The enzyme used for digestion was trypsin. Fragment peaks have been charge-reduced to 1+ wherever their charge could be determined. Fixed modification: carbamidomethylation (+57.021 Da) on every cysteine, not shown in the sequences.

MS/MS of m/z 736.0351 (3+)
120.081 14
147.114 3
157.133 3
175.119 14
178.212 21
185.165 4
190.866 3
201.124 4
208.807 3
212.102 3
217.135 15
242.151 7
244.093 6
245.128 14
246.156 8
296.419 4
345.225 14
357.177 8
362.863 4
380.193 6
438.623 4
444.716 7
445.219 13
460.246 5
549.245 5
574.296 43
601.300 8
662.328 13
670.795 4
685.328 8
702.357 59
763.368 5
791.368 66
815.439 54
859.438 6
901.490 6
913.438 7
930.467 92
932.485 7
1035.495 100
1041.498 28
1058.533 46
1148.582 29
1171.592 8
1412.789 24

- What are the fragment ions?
  175.119 -> y1+, 246.156 -> y2+, 345.225 -> y3+, 460.246 -> y4+, 574.296 -> y5+, 702.357 -> y6+, 815.439 -> y7+, 930.467 -> y8+, 1058.533 -> y9+, 549.245 -> b6+, 662.328 -> b7+, 791.368 -> b8+, 444.716 -> b9++, 1035.495 -> b10+, 1148.582 -> b11+, 685.328 -> y6-NH3+, 913.438 -> y8-NH3+, 1041.498 -> y9-NH3+, 217.135 -> internal PF-CO, 242.151 -> internal LQ, 244.093 -> internal QD, 245.128 -> internal PF, 357.177 -> internal LQD, 601.300 -> internal PFLQD, 120.081 -> immonium F

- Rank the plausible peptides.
  GPAAHDLEPFLQDLQNDVAR - very strong

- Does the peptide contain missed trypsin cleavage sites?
  There are none.